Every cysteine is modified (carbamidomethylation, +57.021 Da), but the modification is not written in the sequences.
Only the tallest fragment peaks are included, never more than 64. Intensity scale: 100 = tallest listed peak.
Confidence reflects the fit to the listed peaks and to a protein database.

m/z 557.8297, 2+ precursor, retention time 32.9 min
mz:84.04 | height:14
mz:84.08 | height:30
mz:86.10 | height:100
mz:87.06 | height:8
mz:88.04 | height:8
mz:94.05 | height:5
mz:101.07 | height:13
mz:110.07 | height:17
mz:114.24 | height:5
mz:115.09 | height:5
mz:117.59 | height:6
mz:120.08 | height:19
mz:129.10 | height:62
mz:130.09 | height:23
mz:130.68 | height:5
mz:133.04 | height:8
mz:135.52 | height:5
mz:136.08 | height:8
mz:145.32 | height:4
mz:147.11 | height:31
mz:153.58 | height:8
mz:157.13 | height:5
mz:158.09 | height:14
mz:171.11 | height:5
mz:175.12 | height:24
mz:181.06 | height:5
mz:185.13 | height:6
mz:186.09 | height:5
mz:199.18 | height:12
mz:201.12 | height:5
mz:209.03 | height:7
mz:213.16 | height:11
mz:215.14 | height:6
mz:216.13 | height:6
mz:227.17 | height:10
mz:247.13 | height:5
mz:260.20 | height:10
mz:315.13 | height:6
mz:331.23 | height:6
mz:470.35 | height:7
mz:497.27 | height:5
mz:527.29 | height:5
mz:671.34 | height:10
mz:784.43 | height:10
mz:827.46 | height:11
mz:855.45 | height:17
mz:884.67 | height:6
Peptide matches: {"NREGLTLALK": 0.90}
Formula: C48H87N15O15
Precursor mass error: -5.2 ppm
From protein: succinate dehydrogenase (sdhA, A0A0K2GJI6)
Order taken from the database: N1-T6
Annotation:
84.04: imm(E-H2O)
84.08: imm(K-NH3)
86.10: imm(L/I)
87.06: a(1)
129.10: y(1)-H2O
130.09: y(1)-NH3
147.11: y(1)
260.20: y(2)
331.23: y(3)
671.34: b(6)
784.43: b(7)
827.46: a(8)
855.45: b(8)

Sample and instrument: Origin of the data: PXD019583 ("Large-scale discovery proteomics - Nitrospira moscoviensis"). The material is from Nitrospira moscoviensis. Enzyme used for proteolysis: trypsin. Analysis was carried out on Q Exactive.